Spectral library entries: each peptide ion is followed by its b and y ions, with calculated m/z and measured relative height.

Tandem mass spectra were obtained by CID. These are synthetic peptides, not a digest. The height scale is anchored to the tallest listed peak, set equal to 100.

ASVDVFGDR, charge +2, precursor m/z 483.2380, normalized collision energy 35
(159.076 5%) (b2+)
(175.119 4%) (y1+)
(247.622 1%) (y4++)
(258.145 3%) (b3+)
(290.146 4%) (y2+)
(297.156 1%) (y5++)
(347.167 38%) (y3+)
(373.172 14%) (b4+)
(404.203 35%) (y7++)
(447.719 5%) (y8++)
(472.240 36%) (b5+)
(494.236 100%) (y4+)
(593.304 27%) (y5+)
(619.309 13%) (b6+)
(676.330 2%) (b7+)
(708.331 68%) (y6+)
(791.357 3%) (b8+)
(807.400 30%) (y7+)
(894.432 2%) (y8+)

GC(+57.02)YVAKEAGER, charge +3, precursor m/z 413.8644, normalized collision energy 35
(175.119 1%) (y1+)
(181.095 1%) (y3++)
(216.614 1%) (y4++)
(218.059 14%) (b2+)
(281.135 1%) (y5++)
(304.162 1%) (y2+)
(340.165 1%) (b6++)
(345.182 4%) (y6++)
(361.183 12%) (y3+)
(380.701 15%) (y7++)
(381.123 15%) (b3+)
(404.687 4%) (b7++)
(430.235 15%) (y8++)
(432.220 5%) (y4+)
(440.205 5%) (b8++)
(468.716 1%) (b9++)
(480.191 2%) (b4+)
(511.767 100%) (y9++)
(533.237 1%) (b10++)
(551.228 2%) (b5+)
(561.263 3%) (y5+)
(679.323 1%) (b6+)
(689.358 1%) (y6+)
(760.395 1%) (y7+)
(808.366 1%) (b7+)
(879.403 1%) (b8+)
(936.424 1%) (b9+)

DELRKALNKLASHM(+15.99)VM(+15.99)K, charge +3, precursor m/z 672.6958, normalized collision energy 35
(197.112 1%) (y3++)
(245.077 9%) (b2+)
(294.148 11%) (y2+)
(321.682 2%) (b5++)
(339.159 5%) (y5++)
(357.201 8%) (b6++)
(358.161 4%) (b3+)
(382.675 6%) (y6++)
(393.217 7%) (y3+)
(418.194 4%) (y7++)
(514.262 14%) (b4+)
(534.812 98%) (b9++)
(540.252 22%) (y4+)
(591.354 100%) (b10++)
(595.805 22%) (y10++)
(626.872 43%) (b11++)
(642.357 21%) (b5+)
(677.311 4%) (y5+)
(687.865 12%) (y12++)
(713.394 12%) (b6+)
(738.918 23%) (b13++)
(751.913 19%) (y13++)
(764.343 32%) (y6+)
(812.435 26%) (b14++)
(826.478 20%) (b7+)
(829.963 47%) (y14++)
(835.380 62%) (y7+)
(861.970 31%) (b15++)
(886.505 42%) (y15++)
(935.487 64%) (b16++)
(940.521 18%) (b8+)
(948.464 30%) (y8+)
(1068.616 10%) (b9+)
(1076.559 3%) (y9+)
(1181.700 3%) (b10+)
(1190.602 2%) (y10+)
(1252.737 1%) (b11+)
(1303.686 1%) (y11+)
(1339.769 1%) (b12+)
(1502.818 1%) (y13+)

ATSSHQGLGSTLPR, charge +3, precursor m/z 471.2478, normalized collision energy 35
(136.589 1%) (y2++)
(173.092 10%) (b2+)
(175.119 1%) (y1+)
(193.132 1%) (y3++)
(243.655 3%) (y4++)
(260.124 1%) (b3+)
(272.172 15%) (y2+)
(287.171 5%) (y5++)
(306.640 6%) (b6++)
(315.682 1%) (y6++)
(335.151 1%) (b7++)
(347.156 1%) (b4+)
(372.224 1%) (y7++)
(385.256 18%) (y3+)
(391.693 27%) (b8++)
(400.735 1%) (y8++)
(420.204 9%) (b9++)
(463.720 8%) (b10++)
(484.215 1%) (b5+)
(486.303 19%) (y4+)
(514.244 9%) (b11++)
(533.294 3%) (y10++)
(570.786 7%) (b12++)
(573.336 10%) (y5+)
(576.810 9%) (y11++)
(612.274 6%) (b6+)
(619.312 1%) (b13++)
(620.326 100%) (y12++)
(630.357 34%) (y6+)
(669.295 2%) (b7+)
(670.849 4%) (y13++)
(743.441 1%) (y7+)
(782.379 11%) (b8+)
(800.462 1%) (y8+)
(839.401 4%) (b9+)
(926.433 1%) (b10+)
(928.521 1%) (y9+)
(1027.480 1%) (b11+)

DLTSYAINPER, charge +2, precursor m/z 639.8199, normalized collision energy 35
(229.118 5%) (b2+)
(304.162 1%) (y2+)
(314.674 1%) (y5++)
(330.166 7%) (b3+)
(350.193 1%) (y6++)
(401.214 43%) (y3+)
(417.198 6%) (b4+)
(431.725 2%) (y7++)
(475.241 3%) (y8++)
(515.257 100%) (y4+)
(525.764 25%) (y9++)
(580.261 17%) (b5+)
(628.341 55%) (y5+)
(651.298 18%) (b6+)
(699.378 68%) (y6+)
(764.383 48%) (b7+)
(862.442 30%) (y7+)
(878.425 22%) (b8+)
(949.474 21%) (y8+)
(975.478 1%) (b9+)
(1050.521 9%) (y9+)
(1104.521 4%) (b10+)

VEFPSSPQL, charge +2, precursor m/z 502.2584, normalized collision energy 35
(229.118 23%) (b2+)
(260.160 3%) (y2+)
(357.213 74%) (y3+)
(376.187 66%) (b3+)
(444.245 14%) (y4+)
(473.239 17%) (b4+)
(531.277 13%) (y5+)
(560.271 12%) (b5+)
(628.330 100%) (y6+)
(647.304 72%) (b6+)
(744.356 6%) (b7+)
(775.398 13%) (y7+)
(872.415 39%) (b8+)
(904.441 1%) (y8+)

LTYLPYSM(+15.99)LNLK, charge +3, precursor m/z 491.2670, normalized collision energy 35
(147.113 1%) (y1+)
(215.139 56%) (b2+)
(244.166 9%) (y4++)
(260.197 1%) (y2+)
(317.683 1%) (y5++)
(361.199 4%) (y6++)
(374.240 1%) (y3+)
(378.202 9%) (b3+)
(487.324 1%) (y4+)
(491.257 1%) (y8++)
(491.286 1%) (b4+)
(547.799 15%) (y9++)
(588.339 4%) (b5+)
(629.331 100%) (y10++)
(634.359 2%) (y5+)
(679.855 10%) (y11++)
(721.391 5%) (y6+)
(751.403 1%) (b6+)
(838.435 1%) (b7+)
(884.455 1%) (y7+)
(981.507 6%) (y8+)
(985.470 1%) (b8+)
(1098.554 1%) (b9+)
(1212.597 1%) (b10+)

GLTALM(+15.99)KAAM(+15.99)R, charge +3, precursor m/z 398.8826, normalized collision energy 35
(171.113 5%) (b2+)
(175.119 1%) (y1+)
(197.099 1%) (y3++)
(232.618 1%) (y4++)
(272.160 2%) (b3+)
(296.665 1%) (y5++)
(322.154 1%) (y2+)
(343.198 2%) (b4+)
(366.210 1%) (b7++)
(370.183 3%) (y6++)
(393.191 100%) (y3+)
(426.725 6%) (y7++)
(437.247 1%) (b9++)
(456.282 1%) (b5+)
(462.244 7%) (y8++)
(464.229 1%) (y4+)
(510.764 1%) (b10++)
(512.768 46%) (y9++)
(569.310 1%) (y10++)
(592.324 1%) (y5+)
(731.412 1%) (b7+)
(739.359 1%) (y6+)
(802.449 1%) (b8+)

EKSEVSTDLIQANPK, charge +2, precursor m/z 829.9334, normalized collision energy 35
(244.166 5%) (y2+)
(258.145 4%) (b2+)
(345.177 3%) (b3+)
(358.208 9%) (y3+)
(381.187 1%) (b7++)
(392.240 1%) (y7++)
(429.246 8%) (y4+)
(474.219 4%) (b4+)
(495.243 1%) (b9++)
(500.277 1%) (y9++)
(557.304 22%) (y5+)
(573.288 8%) (b5+)
(593.327 6%) (y11++)
(651.333 1%) (b12++)
(660.320 3%) (b6+)
(670.388 15%) (y6+)
(701.365 1%) (y13++)
(708.354 3%) (b13++)
(756.881 3%) (b14++)
(761.368 3%) (b7+)
(765.412 12%) (y14++)
(783.472 25%) (y7+)
(876.395 9%) (b8+)
(898.499 19%) (y8+)
(989.479 4%) (b9+)
(999.547 27%) (y9+)
(1086.579 100%) (y10+)
(1102.563 10%) (b10+)
(1185.647 28%) (y11+)
(1230.621 4%) (b11+)
(1301.658 6%) (b12+)
(1314.690 10%) (y12+)
(1401.722 31%) (y13+)
(1415.701 12%) (b13+)
(1512.754 1%) (b14+)
(1529.817 1%) (y14+)

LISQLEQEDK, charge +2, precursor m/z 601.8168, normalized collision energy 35
(227.175 15%) (b2+)
(262.140 3%) (y2+)
(314.207 3%) (b3+)
(391.182 3%) (y3+)
(442.266 3%) (b4+)
(445.217 1%) (y7++)
(488.733 18%) (y8++)
(519.241 8%) (y4+)
(545.275 2%) (y9++)
(555.350 9%) (b5+)
(648.284 19%) (y5+)
(684.393 5%) (b6+)
(761.368 16%) (y6+)
(812.451 4%) (b7+)
(889.426 7%) (y7+)
(941.494 4%) (b8+)
(976.458 100%) (y8+)
(1056.521 6%) (b9+)
(1089.542 1%) (y9+)

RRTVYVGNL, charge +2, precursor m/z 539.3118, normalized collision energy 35
(246.145 9%) (y2+)
(257.166 2%) (b4++)
(303.166 8%) (y3+)
(313.210 10%) (b2+)
(338.698 17%) (b5++)
(388.232 25%) (b6++)
(402.235 10%) (y4+)
(414.257 3%) (b3+)
(416.743 30%) (b7++)
(461.261 8%) (y8++)
(473.764 100%) (b8++)
(513.326 15%) (b4+)
(565.298 8%) (y5+)
(664.366 4%) (y6+)
(676.389 5%) (b5+)
(765.414 1%) (y7+)
(775.457 4%) (b6+)
(832.479 6%) (b7+)
(921.515 5%) (y8+)
(946.522 2%) (b8+)

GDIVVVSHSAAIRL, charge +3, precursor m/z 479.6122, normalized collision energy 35
(173.056 2%) (b2+)
(201.147 2%) (y3++)
(236.666 9%) (y4++)
(272.184 2%) (y5++)
(286.140 21%) (b3+)
(288.203 7%) (y2+)
(315.700 5%) (y6++)
(384.230 31%) (y7++)
(385.208 34%) (b4+)
(401.287 30%) (y3+)
(404.222 16%) (b8++)
(427.746 29%) (y8++)
(447.738 14%) (b9++)
(472.324 88%) (y4+)
(483.256 2%) (b10++)
(484.277 3%) (b5+)
(518.775 43%) (b11++)
(526.814 100%) (y10++)
(543.361 6%) (y5+)
(576.348 78%) (y11++)
(583.345 11%) (b6+)
(630.393 19%) (y6+)
(632.890 22%) (y12++)
(653.367 15%) (b13++)
(670.377 8%) (b7+)
(690.404 1%) (y13++)
(767.452 2%) (y7+)
(807.436 4%) (b8+)
(854.484 1%) (y8+)
(894.468 4%) (b9+)
(953.553 1%) (y9+)
(965.505 6%) (b10+)
(1036.542 1%) (b11+)